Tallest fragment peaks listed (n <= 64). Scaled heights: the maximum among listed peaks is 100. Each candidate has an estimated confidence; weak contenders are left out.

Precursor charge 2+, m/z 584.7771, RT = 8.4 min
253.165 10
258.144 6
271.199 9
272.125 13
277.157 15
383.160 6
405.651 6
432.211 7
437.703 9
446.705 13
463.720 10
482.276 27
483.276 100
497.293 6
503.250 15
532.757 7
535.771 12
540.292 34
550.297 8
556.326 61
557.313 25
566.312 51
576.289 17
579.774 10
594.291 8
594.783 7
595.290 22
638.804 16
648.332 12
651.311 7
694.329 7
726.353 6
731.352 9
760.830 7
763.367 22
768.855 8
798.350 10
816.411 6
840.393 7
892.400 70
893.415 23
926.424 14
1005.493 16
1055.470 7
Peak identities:
- 277.157: b2
- 437.703: y7-H2O 2+
- 446.705: y7 2+
- 503.250: y8 2+
- 648.332: y5
- 763.367: y6
- 892.400: y7
- 1005.493: y8
Interpretation: YLEDDEKTR
Confidence: 99%
Other possibilities: -
Mods: none
Monoisotopic mass: 1167.5408 Da
Precursor error: -1.0 ppm
Intensity explained: 23%
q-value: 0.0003
Neutral mass: 1167.540 Da

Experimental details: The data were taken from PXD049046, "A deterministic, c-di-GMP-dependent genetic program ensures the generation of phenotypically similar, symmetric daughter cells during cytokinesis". Sample organism: Myxococcus xanthus. The peptides result from digestion with trypsin. Fragmentation by HCD; spectra measured on Orbitrap Exploris 480.